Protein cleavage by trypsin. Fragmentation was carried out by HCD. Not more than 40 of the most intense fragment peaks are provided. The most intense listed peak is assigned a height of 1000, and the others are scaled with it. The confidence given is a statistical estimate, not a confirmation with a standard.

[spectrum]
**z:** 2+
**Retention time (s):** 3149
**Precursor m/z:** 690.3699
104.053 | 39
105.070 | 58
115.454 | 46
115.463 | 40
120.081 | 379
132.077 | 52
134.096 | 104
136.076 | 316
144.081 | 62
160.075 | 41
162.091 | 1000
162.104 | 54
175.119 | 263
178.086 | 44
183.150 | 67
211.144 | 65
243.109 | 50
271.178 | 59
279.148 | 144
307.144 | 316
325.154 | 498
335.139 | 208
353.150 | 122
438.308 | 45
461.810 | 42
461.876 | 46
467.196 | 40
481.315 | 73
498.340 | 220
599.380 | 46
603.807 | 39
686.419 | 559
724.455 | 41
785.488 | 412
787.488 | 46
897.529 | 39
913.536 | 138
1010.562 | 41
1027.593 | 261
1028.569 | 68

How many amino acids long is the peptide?
11 amino acid residues.

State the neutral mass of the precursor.
Mass (neutral) 1378.725 Da, computed as (m/z − 1.00728) × 2.

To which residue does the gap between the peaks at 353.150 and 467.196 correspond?
Gap of 114.046 observed, consistent with residue mass 114.043 for asparagine (N).

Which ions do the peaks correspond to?
  175.12 y1
  498.34 y4
  686.42 y6
  785.49 y7
  1027.59 y9
  353.15 b2
  467.20 b3
  271.18 y2-NH3
  481.32 y4-NH3
  1010.56 y9-NH3
  335.14 b2-H2O
  162.09 a1
  325.15 a2
  183.15 internal PL-CO
  211.14 internal PL
  243.11 internal NQ
  120.08 imm. F
  136.08 imm. Y

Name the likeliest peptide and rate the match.
1) (ac)-FYNQVSTPLLR (0.99)

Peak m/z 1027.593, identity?
m/z 1027.593 is due to y9, that is, the last 9 residues (NQVSTPLLR), charge 1+.

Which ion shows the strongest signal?
The identity of the m/z 162.091 peak is a1: the first residue (F), charge 1+, minus CO.

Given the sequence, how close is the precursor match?
Since the calculated m/z is 690.3695, the error works out to +0.5 ppm.

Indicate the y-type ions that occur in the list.
y1, y4, y6, y7 and y9.